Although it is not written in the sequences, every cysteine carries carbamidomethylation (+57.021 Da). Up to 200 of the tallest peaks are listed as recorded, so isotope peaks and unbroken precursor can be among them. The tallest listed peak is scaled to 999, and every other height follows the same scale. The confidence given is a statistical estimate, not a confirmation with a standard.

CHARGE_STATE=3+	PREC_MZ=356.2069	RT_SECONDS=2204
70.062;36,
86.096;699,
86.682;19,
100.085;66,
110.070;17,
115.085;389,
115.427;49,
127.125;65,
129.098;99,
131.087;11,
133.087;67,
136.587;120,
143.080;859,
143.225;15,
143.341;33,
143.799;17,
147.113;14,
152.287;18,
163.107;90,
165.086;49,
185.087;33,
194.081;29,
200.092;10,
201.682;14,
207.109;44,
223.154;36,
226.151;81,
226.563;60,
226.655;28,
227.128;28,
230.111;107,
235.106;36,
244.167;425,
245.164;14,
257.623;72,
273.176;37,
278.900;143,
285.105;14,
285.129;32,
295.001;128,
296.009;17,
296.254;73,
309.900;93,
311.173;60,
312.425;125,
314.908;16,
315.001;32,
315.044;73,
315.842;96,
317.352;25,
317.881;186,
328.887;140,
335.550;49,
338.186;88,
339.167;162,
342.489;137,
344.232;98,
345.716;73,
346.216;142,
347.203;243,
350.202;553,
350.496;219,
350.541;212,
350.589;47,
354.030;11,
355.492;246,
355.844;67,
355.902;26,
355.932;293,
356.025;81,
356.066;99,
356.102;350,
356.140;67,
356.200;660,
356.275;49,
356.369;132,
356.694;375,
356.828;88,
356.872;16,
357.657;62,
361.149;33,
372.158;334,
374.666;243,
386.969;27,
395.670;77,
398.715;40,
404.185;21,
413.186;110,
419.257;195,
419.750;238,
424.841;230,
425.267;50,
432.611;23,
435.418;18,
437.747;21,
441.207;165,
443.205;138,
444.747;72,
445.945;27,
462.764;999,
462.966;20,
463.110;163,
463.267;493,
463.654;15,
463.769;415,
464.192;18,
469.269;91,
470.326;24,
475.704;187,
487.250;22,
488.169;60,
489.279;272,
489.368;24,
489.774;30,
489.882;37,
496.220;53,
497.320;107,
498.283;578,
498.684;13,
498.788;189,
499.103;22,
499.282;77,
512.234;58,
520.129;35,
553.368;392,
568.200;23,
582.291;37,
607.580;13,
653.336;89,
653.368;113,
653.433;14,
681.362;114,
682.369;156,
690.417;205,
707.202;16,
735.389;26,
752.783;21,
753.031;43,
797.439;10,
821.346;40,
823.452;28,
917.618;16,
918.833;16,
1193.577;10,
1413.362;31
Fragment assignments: 462.764 y8++; 143.080 b2; 86.096 immonium L/I; 498.283 y9++; 350.202 p-H2O+++; 463.267 y8++ isotope; 244.167 y2; 463.769 y8++ 2nd isotope; 553.368 y5; 115.085 a2; 489.279 y9-H2O++; 690.417 y6; 419.257 y7++; 498.788 y9++ isotope; 230.111 b3; 345.716 y6++; 257.623 b5++; 496.220 b5-H2O; 235.106 int(SF); 70.062 immonium P; 489.774 y9-NH3++; 823.452 b8; 110.070 immonium H; 147.113 y1
First choice: AASFHPLVPK (prob. 99%)
Modifications: none | Molecular formula: C51H79N13O12 | Theoretical neutral mass: 1065.5971 Da | Mass error: +1.6 ppm | Bonds covered: 7 of 9 | Protein match: Agmatine coumaroyltransferase (L484_021032, W9QTK2) | Measured neutral mass: 1065.599 Da | Residues the ladder does not order: P6-V8

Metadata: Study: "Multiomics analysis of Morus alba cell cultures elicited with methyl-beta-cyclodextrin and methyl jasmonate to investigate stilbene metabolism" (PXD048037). The sample material stems from Morus alba. Sample details: material: suspension culture cells; extract: total protein, phenol extraction, tryptic digest. Digestion: trypsin. The measurements used 6550 iFunnel Q-TOF LC/MS as the mass spectrometer and CID for fragmentation.